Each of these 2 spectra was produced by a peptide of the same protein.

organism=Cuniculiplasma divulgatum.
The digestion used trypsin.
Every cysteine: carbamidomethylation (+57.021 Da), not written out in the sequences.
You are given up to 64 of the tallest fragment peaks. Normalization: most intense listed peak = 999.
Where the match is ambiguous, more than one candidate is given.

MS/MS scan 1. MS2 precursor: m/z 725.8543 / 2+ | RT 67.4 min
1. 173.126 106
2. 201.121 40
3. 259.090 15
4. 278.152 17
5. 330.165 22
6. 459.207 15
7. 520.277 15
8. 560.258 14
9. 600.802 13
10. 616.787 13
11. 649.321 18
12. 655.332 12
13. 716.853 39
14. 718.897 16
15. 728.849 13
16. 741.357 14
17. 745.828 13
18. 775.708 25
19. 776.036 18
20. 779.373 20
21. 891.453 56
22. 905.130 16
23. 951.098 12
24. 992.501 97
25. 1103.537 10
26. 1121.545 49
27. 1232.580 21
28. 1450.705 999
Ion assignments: 278.15 y2 +MK | 520.28 y4 +EI | 649.32 y5 +E | 891.45 y7 +LE | 992.50 y8 +T | 1121.55 y9 +E | 201.12 b2 +SI | 330.17 b3 +E | 459.21 b4 +E | 560.26 b5 +T | 1103.54 y9-18 | 1232.58 y10-18 | 616.79 y10-18(2+) | 655.33 b6-18 | 173.13 a2 | 716.85 precursor-18(2+) | 1450.71 precursor
Call: SIEETLEEEIMK - firm, 99%

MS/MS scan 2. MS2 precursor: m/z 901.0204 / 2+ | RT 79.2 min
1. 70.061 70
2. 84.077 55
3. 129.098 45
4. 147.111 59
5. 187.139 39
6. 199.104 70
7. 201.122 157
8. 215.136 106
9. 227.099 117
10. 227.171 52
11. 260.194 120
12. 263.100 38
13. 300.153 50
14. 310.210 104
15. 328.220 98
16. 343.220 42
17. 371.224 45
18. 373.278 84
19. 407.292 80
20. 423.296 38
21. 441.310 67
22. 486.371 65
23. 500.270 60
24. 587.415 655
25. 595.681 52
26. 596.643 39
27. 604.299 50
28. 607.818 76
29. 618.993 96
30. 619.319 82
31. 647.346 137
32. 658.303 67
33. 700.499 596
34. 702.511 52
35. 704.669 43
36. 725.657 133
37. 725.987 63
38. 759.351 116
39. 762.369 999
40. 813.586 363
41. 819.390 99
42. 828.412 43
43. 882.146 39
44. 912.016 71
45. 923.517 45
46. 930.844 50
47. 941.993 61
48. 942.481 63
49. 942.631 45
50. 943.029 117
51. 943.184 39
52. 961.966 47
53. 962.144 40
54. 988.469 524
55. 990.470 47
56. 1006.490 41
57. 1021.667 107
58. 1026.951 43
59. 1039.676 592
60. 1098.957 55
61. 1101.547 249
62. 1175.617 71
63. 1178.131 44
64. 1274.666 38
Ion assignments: 147.11 y1 +K | 260.19 y2 +I | 373.28 y3 +I | 486.37 y4 +L | 587.42 y5 +T | 700.50 y6 +L | 813.59 y7 +L | 407.29 y7(2+) | 942.63 y8 +E | 1039.68 y9 +P | 371.22 b3 +KLE | 500.27 b4 +E | 647.35 b5 +F | 762.37 b6 +D | 988.47 b8 +PE | 1101.55 b9 +L | 607.82 b10(2+) +L | 1021.67 y9-18 | 441.31 internal LLTL
Call: KLEEFDPELLTLIIK - firm, 99%

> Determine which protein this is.
DNA-directed RNA polymerase subunit Rpo1N (rpo1N, A0A1R4A8L9).

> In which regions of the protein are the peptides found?
KLEEFDPELLTLIIK (125-139), SIEETLEEEIMK (711-722).

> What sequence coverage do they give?
27 of 900 residues; coverage 3%.